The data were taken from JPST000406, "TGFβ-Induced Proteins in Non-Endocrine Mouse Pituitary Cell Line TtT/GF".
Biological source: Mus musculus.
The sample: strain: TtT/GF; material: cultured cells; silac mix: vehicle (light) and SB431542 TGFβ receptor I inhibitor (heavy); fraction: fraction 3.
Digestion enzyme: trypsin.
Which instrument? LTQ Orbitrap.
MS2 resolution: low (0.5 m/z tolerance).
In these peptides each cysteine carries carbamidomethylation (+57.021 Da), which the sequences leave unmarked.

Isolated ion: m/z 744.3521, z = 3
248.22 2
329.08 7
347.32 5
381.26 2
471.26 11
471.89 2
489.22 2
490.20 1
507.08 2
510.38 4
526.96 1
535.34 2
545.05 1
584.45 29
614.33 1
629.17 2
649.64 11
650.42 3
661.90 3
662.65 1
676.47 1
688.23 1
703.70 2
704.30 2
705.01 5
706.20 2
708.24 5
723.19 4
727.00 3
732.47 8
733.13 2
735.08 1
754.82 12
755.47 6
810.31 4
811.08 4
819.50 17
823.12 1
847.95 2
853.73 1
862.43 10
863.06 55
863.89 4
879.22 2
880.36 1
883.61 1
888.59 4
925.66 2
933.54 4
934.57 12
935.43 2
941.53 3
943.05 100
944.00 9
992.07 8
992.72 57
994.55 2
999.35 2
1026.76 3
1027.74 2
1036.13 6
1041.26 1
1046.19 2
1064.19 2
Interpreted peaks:
510.38	y_4
941.53	y_8
584.45	y_10(2+)
649.64	y_11(2+)
754.82	y_13(2+)
819.50	y_14(2+)
863.06	y_15(2+)
943.05	y_16(2+)
992.72	y_17(2+)
1036.13	y_18(2+)
347.32	b_3
933.54	b_8
471.26	y_8(2+) or y_12(3+)
Possible sequences:
- CSVCSEPIMPEPGR[Label:13C(6)]DETVR[Label:13C(6)] (prob. 99%)
Molecular formula: C77[13C]12H147N27O33S3
Monoisotopic mass: 2230.0219 Da
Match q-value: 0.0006
Measured neutral mass: 2230.034 Da